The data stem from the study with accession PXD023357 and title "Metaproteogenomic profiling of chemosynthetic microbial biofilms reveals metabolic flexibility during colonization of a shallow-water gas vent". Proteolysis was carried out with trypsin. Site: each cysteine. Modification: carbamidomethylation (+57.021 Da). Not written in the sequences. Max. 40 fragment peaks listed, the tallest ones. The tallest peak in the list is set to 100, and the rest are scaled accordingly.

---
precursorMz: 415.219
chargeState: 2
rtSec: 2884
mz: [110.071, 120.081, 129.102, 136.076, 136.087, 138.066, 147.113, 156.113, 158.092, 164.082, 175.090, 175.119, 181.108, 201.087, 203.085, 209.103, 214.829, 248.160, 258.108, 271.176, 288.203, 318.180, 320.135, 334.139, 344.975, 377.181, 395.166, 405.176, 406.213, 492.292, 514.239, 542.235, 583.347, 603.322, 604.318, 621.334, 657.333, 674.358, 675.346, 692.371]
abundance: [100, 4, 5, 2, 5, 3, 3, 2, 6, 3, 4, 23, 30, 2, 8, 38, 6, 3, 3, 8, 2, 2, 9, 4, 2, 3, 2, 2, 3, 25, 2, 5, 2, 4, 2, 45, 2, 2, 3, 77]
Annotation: [(175.12, "y1 +R"), (288.20, "y2 +L"), (492.29, "y4 +GF"), (621.33, "y5 +E"), (692.37, "y6 +A"), (209.10, "b2 +HA"), (395.17, "b4 +EG"), (542.24, "b5 +F"), (158.09, "y1-NH3"), (271.18, "y2-NH3"), (603.32, "y5-H2O"), (674.36, "y6-H2O"), (675.35, "y6-NH3"), (320.14, "b3-H2O"), (181.11, "a2"), (514.24, "a5"), (406.21, "prec-H2O++"), (201.09, "AE internal"), (258.11, "AEG internal"), (318.18, "GFL internal"), (334.14, "EGF internal"), (405.18, "AEGF internal"), (110.07, "imm. H"), (120.08, "imm. F")]
ID: HAEGFLR
Chance of being right: 99%
Backbone bonds with an ion: 6 of 6
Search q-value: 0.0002
Order not fixed by the main ion series: none